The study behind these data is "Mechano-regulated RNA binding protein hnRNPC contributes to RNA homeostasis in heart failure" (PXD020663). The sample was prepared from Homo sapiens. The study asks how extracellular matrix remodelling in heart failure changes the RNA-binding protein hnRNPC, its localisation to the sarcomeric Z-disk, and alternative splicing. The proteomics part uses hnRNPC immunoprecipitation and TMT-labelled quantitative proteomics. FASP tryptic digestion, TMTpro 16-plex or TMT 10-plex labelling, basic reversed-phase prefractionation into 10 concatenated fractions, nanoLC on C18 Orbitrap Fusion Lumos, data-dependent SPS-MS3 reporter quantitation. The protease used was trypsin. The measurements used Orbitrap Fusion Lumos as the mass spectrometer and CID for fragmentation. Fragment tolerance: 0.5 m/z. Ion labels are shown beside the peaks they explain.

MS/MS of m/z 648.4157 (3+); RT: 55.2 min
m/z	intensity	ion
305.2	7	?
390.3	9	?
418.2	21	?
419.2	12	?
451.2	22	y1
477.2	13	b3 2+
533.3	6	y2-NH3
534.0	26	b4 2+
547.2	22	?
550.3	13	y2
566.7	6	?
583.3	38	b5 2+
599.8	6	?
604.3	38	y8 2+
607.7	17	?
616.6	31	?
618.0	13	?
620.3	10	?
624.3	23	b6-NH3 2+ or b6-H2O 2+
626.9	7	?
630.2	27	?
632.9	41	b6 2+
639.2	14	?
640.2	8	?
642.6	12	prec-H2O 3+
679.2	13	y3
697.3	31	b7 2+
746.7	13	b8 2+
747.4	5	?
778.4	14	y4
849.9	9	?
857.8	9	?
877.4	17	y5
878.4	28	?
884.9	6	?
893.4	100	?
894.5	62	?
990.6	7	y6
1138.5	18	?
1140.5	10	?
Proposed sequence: [TMTpro]-K[TMTpro]SELVVEVK[TMTpro]
Chance of being right: 99%
Other candidates: -
Mods: a TMTpro tag on the N-terminus, a TMTpro tag on K1 and a TMTpro tag on K9 | Mass error: -1.6 ppm | Cleavages seen: 7 of 8 | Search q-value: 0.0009 | Organism: Homo sapiens | Neutral mass: 1942.225 Da | Residues the ladder does not order: S2-E3